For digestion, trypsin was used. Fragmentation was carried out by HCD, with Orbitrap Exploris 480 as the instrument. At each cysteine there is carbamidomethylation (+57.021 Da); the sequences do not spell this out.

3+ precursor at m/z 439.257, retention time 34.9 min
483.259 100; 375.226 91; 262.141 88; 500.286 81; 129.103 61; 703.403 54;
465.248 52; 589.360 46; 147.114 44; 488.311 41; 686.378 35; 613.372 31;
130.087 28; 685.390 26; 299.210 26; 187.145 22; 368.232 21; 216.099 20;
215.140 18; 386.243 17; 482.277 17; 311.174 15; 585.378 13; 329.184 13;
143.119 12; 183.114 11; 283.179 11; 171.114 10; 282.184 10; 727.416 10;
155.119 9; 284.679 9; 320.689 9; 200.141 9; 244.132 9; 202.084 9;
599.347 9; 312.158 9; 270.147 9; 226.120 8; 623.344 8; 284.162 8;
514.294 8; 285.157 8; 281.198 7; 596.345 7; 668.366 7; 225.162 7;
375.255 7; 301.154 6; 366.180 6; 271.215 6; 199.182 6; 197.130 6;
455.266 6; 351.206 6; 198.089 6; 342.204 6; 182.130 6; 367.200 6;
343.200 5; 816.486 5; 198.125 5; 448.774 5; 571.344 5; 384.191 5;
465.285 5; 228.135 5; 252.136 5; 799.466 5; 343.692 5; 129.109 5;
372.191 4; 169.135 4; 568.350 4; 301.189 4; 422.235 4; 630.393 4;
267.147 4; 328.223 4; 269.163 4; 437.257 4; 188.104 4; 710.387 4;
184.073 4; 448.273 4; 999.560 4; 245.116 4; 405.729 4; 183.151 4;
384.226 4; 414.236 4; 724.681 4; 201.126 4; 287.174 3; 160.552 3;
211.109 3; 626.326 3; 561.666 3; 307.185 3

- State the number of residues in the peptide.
  Peptide length = 12 residues.

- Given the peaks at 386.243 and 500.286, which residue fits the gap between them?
  The gap equals 114.043 and corresponds to asparagine (N), which has a residue mass of 114.043.

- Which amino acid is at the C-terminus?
  K, that is, lysine.

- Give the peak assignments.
  147.114 y1 +K, 262.141 y2 +D, 375.226 y3 +L, 488.311 y4 +L, 589.360 y5 +T, 703.403 y6 +N, 816.486 y7 +I, 200.141 b2 +KA, 299.210 b3 +V, 386.243 b4 +S, 500.286 b5 +N, 613.372 b6 +I, 727.416 b7 +N, 129.103 y1-H2O, 130.087 y1-NH3, 244.132 y2-H2O, 245.116 y2-NH3, 571.344 y5-H2O, 685.390 y6-H2O, 686.378 y6-NH3, 343.200 y6-H2O(2+), 343.692 y6-NH3(2+), 799.466 y7-NH3, 999.560 y9-H2O, 182.130 b2-H2O, 183.114 b2-NH3, 281.198 b3-H2O, 282.184 b3-NH3, 368.232 b4-H2O, 482.277 b5-H2O, 483.259 b5-NH3, 596.345 b6-NH3, 710.387 b7-NH3, 405.729 b8-H2O(2+), 271.215 a3, 585.378 a6, 143.119 AV-CO internal, 171.114 AV internal, 184.073 SN-H2O internal, 187.145 TL-CO internal, 188.104 NT-CO internal, 197.130 TL-H2O internal, 198.089 NT-H2O internal, 202.084 SN internal, 215.140 TL internal, 216.099 NT internal, 228.135 NI internal, 301.154 VSN internal, 311.174 INT-H2O internal, 328.223 TLL internal, 329.184 INT internal, 342.204 LLD internal, 372.191 AVSN internal, 414.236 VSNI internal

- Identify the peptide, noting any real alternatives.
  KAVSNINTLLDK
Probability: 0.99
Alternative assignments: none in contention

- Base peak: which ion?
  Identity of m/z 483.259: b5-NH3 - the first 5 residues (KAVSN), charge 1+ after loss of ammonia.

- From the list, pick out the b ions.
  b2, b3, b4, b5, b6 and b7.

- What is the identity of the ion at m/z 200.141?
  The peak at m/z 200.141 is assigned to b2, which represents the first 2 residues (KA), charge 1+.